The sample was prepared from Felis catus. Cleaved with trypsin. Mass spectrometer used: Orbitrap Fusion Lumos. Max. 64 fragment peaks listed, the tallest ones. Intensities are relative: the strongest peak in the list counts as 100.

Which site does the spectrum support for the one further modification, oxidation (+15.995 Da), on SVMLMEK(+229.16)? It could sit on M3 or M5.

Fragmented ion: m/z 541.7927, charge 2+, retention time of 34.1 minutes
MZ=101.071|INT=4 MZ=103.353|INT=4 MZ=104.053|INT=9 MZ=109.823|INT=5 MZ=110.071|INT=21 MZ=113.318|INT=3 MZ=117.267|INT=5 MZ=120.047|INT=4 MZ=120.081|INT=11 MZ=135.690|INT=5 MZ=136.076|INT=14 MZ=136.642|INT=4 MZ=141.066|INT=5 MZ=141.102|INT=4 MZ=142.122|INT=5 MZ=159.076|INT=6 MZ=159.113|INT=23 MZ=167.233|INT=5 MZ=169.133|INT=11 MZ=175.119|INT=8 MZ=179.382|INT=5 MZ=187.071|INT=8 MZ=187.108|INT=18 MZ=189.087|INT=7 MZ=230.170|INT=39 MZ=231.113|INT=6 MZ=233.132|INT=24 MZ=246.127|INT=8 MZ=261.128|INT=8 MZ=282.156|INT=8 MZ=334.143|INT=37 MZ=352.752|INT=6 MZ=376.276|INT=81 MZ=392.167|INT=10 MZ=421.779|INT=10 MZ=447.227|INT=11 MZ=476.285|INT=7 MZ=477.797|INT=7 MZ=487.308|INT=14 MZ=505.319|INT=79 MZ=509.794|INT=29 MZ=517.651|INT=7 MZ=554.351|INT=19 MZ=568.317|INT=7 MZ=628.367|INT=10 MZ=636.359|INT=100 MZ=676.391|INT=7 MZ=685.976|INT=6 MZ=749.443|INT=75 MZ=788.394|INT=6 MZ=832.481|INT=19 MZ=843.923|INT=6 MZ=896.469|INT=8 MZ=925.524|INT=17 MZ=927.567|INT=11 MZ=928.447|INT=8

With the modification on M3 there is a fit to b3 at 334.143, y3 at 636.359 and y4 at 749.443; with it on M5 there is not. Site = M3; peptide = SVM(+15.99)LMEK(+229.16).

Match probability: 0.98
Marked peaks: 104.05 imm. M | 159.11 a2 | 187.11 b2 | 230.17 tag ion | 233.13 internal M(+15.99)L-CO | 261.13 internal M(+15.99)L | 334.14 b3 | 376.28 y1 | 392.17 internal M(+15.99)LM | 447.23 b4 | 487.31 y2-H2O | 505.32 y2 | 509.79 precursor-CH4SO^2 | 636.36 y3 | 749.44 y4 | 832.48 y5-CH4SO